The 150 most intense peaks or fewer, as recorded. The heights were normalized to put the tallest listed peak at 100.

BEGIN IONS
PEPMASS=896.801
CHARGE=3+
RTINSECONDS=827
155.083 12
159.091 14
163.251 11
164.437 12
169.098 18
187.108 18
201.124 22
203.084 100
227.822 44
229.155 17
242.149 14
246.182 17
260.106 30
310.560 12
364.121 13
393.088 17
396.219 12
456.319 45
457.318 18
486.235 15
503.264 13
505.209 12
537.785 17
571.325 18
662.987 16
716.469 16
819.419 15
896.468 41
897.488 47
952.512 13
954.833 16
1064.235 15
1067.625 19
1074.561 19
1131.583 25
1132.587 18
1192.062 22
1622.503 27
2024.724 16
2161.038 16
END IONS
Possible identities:
1. MQVTYTLTDESPALATYSFLPIVK - uncertain, 60%
2. other - uncertain, 40%
Precursor neutral mass: 2687.381 Da
Peak identities: 229.155 -> y2-NH3 | 246.182 -> y2 | 260.106 -> b2 | 456.319 -> y4 | 457.318 -> y4 M+1 | 716.469 -> y6 | 819.419 -> b7-H2O | 1067.625 -> y9

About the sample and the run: enzyme=trypsin. For these measurements the instrument was Orbitrap Exploris 240.